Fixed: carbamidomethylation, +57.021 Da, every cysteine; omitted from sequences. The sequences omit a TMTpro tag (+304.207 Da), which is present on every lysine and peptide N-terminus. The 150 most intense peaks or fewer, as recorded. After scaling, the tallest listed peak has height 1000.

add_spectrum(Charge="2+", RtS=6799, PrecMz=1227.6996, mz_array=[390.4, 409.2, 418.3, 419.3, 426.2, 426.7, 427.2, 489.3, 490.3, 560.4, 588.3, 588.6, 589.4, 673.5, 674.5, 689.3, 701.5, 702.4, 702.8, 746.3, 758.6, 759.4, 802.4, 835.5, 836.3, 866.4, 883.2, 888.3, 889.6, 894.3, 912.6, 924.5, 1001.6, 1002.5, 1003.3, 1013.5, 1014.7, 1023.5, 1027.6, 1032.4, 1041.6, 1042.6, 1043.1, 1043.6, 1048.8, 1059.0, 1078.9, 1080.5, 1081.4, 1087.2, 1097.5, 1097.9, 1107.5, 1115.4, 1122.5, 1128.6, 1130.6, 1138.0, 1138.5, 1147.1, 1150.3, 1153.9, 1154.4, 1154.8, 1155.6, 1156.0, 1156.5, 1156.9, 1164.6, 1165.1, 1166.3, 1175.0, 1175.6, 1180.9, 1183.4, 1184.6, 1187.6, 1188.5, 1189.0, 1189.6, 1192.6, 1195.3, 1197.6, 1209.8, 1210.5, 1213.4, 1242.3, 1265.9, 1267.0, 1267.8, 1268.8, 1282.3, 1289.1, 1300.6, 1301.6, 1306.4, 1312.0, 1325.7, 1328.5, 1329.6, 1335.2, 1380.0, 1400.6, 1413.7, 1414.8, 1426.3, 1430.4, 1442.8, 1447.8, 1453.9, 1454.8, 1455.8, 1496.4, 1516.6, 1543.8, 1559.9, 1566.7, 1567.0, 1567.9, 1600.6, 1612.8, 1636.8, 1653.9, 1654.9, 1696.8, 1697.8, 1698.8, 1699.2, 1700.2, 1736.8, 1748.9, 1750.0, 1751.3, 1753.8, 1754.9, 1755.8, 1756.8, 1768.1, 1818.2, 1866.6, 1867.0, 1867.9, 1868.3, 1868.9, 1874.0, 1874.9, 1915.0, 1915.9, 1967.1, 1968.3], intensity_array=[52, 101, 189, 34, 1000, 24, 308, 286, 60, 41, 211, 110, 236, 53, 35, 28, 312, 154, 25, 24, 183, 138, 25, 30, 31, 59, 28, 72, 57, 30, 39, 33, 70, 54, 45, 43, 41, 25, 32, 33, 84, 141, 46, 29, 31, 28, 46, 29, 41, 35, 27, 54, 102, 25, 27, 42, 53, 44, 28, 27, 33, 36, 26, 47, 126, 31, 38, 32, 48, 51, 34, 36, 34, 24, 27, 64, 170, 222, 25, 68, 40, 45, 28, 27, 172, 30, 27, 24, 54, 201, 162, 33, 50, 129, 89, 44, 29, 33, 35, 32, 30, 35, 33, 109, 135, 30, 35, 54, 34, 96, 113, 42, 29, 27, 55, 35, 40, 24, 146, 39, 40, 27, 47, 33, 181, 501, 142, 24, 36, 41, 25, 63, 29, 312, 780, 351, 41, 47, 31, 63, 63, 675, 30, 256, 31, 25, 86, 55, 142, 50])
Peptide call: LAVLGPGELIGELSLFDPGPR
Assignment confidence: 99%
Alternatives: none
Mods: only the fixed ones
Theoretical neutral mass: 2453.3855 Da
Precursor error: -0.3 ppm
Matched intensity: 35%
Bonds covered: 14 of 20
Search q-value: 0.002
Neutral mass: 2453.385 Da
Peptide ends: one end was not made by the enzyme
Peaks accounted for: 426.2 = y(4), 1001.6 = y(9), 1130.6 = y(10), 1187.6 = y(11), 1300.6 = y(12), 1413.7 = y(13), 1696.8 = y(16), 1753.8 = y(17), 1867.0 = y(18), 418.3 = b(1), 489.3 = b(2), 588.3 = b(3), 701.5 = b(4), 758.6 = b(5), 912.6 = b(7), 1041.6 = b(8), 1154.8 = b(9), 1267.8 = b(10), 1453.9 = b(12), 1567.0 = b(13), 1653.9 = b(14), 409.2 = y(4)-NH3, 390.4 = a(1), 560.4 = a(3), 673.5 = a(4), 419.3 = b(1) isotope, 490.3 = b(2) isotope, 702.4 = b(4) isotope, 1002.5 = y(9) isotope, 1268.8 = b(10) isotope, 1301.6 = y(12) isotope, 1654.9 = b(14) isotope

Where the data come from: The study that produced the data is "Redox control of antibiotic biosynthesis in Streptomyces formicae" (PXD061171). The sample comes from Streptomyces formicae. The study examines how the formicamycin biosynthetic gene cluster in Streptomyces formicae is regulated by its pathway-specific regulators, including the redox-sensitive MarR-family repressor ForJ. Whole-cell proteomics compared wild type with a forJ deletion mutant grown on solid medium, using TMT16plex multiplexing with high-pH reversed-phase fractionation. The sample: material: whole-cell biomass; medium: SFM agar; time: 5 days growth. The proteins had been digested by trypsin. MS2 spectra: CID, acquired on Orbitrap Eclipse. Low-resolution MS/MS; allow 0.5 m/z on fragment masses.